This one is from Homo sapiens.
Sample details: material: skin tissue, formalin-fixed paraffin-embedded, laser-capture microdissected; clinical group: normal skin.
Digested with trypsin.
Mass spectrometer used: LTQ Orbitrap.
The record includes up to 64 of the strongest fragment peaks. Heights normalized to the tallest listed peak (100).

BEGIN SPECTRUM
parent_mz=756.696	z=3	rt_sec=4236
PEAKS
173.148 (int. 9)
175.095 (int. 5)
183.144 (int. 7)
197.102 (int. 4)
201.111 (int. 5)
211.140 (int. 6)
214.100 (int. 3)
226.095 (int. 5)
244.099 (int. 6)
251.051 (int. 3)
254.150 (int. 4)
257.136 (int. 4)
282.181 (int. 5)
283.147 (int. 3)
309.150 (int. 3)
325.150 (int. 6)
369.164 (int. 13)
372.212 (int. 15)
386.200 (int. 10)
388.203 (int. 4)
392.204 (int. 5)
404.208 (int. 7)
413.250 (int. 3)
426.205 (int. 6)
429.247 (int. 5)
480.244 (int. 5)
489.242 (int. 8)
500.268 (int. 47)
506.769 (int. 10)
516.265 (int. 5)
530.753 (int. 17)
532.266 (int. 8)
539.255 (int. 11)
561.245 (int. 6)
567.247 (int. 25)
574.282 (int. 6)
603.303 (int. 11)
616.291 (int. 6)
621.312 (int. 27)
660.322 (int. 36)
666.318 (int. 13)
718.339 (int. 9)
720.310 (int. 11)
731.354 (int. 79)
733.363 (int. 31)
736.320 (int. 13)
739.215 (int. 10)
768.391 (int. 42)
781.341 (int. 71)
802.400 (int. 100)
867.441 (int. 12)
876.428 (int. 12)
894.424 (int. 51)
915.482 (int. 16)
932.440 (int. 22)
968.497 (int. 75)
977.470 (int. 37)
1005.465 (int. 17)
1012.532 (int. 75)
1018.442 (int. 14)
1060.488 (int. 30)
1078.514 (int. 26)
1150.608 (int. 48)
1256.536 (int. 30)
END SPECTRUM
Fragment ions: 211.140 int(PL), 282.181 int(PLA), 386.200 y3-H2O, 404.208 y3, 506.769 y10++, 532.266 y4, 539.255 a5, 567.247 b5, 603.303 y5, 660.322 y6, 666.318 b6, 731.354 y7, 781.341 b7, 802.400 y8, 894.424 b8, 915.482 y9, 977.470 y18++, 1012.532 y10, 1078.514 b10-H2O, 1256.536 b11
Top candidate: (+57.02)-VTGDHVDLTTC(+57.02)PLAAGAQQEK, 40%; else VTGDH(+57.02)VDLTTC(+57.02)PLAAGAQQEK, 30%; else another sequence or form, 30%